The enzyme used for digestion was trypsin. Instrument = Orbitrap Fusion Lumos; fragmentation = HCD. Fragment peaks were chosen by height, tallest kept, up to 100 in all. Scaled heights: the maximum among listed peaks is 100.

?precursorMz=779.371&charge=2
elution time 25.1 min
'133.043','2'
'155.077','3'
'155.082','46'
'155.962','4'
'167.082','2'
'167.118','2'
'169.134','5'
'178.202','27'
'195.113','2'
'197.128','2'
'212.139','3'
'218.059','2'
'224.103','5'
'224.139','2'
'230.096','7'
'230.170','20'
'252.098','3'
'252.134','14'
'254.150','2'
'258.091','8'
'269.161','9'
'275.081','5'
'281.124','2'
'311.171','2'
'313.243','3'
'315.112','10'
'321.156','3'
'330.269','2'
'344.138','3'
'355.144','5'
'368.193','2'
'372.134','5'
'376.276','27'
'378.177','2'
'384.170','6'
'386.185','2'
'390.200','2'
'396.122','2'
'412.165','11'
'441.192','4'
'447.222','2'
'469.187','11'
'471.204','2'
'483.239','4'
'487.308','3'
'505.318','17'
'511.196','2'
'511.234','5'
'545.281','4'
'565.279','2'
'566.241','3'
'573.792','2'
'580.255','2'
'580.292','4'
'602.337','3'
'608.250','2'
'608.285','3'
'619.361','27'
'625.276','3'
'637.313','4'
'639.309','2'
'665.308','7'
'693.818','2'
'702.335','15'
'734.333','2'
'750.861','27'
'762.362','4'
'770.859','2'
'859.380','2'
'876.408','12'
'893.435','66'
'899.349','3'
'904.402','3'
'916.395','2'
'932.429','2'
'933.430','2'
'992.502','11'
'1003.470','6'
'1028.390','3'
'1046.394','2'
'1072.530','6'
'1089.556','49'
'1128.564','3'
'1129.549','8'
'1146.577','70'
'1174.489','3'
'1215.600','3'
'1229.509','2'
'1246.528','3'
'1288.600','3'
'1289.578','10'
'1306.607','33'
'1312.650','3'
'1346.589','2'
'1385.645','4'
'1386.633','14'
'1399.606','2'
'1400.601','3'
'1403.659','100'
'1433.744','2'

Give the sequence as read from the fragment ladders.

The precursor ion (m/z 779.371, charge 2+) has a neutral mass of 1556.727 Da.

y ions: C-terminus first, starting mass water plus a proton (19.018):
y1 376.276: +357.258 = K(+229.16)
y2 505.318: +129.042 = E
y3 619.361: +114.043 = N
y5 893.435: +274.074 = a gap that fits C(+57.02) + N (order open)
y6 992.502: +99.067 = V
y7 1089.556: +97.054 = P
y8 1146.577: +57.021 = G
y9 1306.607: +160.030 = C(+57.02)
y10 1403.659: +97.052 = P
What is left from the last y ion to MH+: 154.08 = a gap that fits G + P (order open)

From the N-terminus, the b series, with one proton (1.007) as its origin:
b2 155.082: +154.075 = a gap that fits G + P (order open)
b3 252.134: +97.052 = P
b4 412.165: +160.031 = C(+57.02)
b5 469.187: +57.022 = G
b6 566.241: +97.054 = P
b7 665.308: +99.067 = V

That gives [gap 154.075]PC[Carbamidomethyl]GPV[gap 274.074]NEK[TMT6plex]; these steps do not settle the rest.

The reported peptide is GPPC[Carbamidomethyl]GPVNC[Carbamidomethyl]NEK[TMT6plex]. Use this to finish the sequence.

GP weighs 154.074, for the gap of 154.075.
NC[Carbamidomethyl] weighs 274.074, for the gap of 274.074.
Peptide mass: 1556.728 Da (calculated).

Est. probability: 0.99
Assignments: 1403.659 = y10+, 1146.577 = y8+, 893.435 = y5+, 1089.556 = y7+, 155.082 = b2+, 1306.607 = y9+, 376.276 = y1+, 750.861 = y11++, 619.361 = y3+, 230.170 = intact tag, 505.318 = y2+, 702.335 = y10++, 1386.633 = y10-NH3+, 252.134 = b3+, 876.408 = y5-NH3+, 412.165 = b4+, 469.187 = b5+, 992.502 = y6+, 1289.578 = y9-NH3+, 315.112 = int(PC[Carbamidomethyl]G), 258.091 = int(PC[Carbamidomethyl]), 1129.549 = y8-NH3+, 665.308 = b7+, 230.096 = int(PC[Carbamidomethyl]-CO), 1072.530 = y7-NH3+, 384.170 = a4+, 169.134 = int(PV-CO), 355.144 = int(PPC[Carbamidomethyl]), 275.081 = int(NC[Carbamidomethyl]), 511.234 = int(PC[Carbamidomethyl]GPV), 762.362 = y4-NH3+, 545.281 = y7++, 637.313 = a7+, 441.192 = a5+, 1385.645 = y10-H2O+, 608.285 = int(PPC[Carbamidomethyl]GPV), 602.337 = y3-NH3+, 487.308 = y2-H2O+, 1288.600 = y9-H2O+, 566.241 = b6+, 1128.564 = y8-H2O+, 625.276 = int(PC[Carbamidomethyl]GPVN), 573.792 = y8++, 311.171 = int(PVN), 368.193 = int(GPVN), 218.059 = int(C[Carbamidomethyl]G), 167.118 = int(PP-CO), 133.043 = imm. C(cam), 770.859 = precursor-NH3++, 195.113 = int(PP), 254.150 = int(GPV), 565.279 = y8-NH3++, 197.128 = int(PV), 224.139 = a3+, 471.204 = int(PVNC[Carbamidomethyl]), 693.818 = y10-NH3++